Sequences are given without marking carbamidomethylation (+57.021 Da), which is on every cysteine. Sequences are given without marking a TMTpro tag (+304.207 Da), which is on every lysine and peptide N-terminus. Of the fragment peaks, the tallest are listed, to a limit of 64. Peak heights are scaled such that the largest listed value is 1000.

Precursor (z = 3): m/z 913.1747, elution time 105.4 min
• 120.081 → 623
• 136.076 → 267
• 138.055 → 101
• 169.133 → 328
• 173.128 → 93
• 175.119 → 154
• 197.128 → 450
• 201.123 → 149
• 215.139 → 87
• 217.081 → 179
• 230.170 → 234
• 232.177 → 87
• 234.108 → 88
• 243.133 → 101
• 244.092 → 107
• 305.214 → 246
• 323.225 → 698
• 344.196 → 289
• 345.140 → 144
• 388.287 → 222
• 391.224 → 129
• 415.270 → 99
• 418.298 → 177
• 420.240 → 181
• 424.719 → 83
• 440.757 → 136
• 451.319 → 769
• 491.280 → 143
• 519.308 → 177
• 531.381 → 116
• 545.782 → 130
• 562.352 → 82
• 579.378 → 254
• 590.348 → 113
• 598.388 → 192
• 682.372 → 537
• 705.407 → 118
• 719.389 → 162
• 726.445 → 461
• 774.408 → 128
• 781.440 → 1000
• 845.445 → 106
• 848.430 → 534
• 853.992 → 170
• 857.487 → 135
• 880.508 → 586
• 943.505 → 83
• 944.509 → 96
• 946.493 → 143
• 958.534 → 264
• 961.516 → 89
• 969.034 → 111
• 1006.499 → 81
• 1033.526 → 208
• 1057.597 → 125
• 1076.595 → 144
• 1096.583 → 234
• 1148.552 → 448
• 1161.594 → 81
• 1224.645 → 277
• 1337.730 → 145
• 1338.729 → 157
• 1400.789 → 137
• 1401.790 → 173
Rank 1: DVYVVTDQIPVFVTMFQK
Assignment confidence: firm
Modified residues: only the fixed ones; Elemental formula: C116[13C]14H203N23[15N]4O34S; Calculated mass: 2736.5058 Da; Precursor error: -1.3 ppm; Matched intensity: 60%; Cleavages seen: 14 of 17; Organism: Homo sapiens; Residues the ladder does not order: T6-D7, P10-F12
Matched peaks: b_4 = 781.44; y_1 = 451.32; F immonium = 120.08; b_5 = 880.51; b_3 = 682.37; y_3 = 726.45; int(PV) = 197.13; int(PV-CO) = 169.13; int(PVF) = 344.20; b_8 = 1224.65; Y immonium = 136.08; y_5 = 958.53; y_2 = 579.38; tag ion = 305.21; b_7 = 1096.58; b_1 = 420.24; int(TD) = 217.08; b_2 = 519.31; y_9 isotope = 1401.79; b_9 isotope = 1338.73; int(VT) = 201.12; b_9 = 1337.73; int(TDQ) = 345.14; y_9 = 1400.79; y_4 = 857.49; y_6 = 1057.60; int(DQ) = 244.09; int(VT-CO) = 173.13; y_2-NH3 = 562.35

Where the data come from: Species: Homo sapiens. Proteins were digested with trypsin. Fragmentation: HCD; instrument: Orbitrap Exploris 480.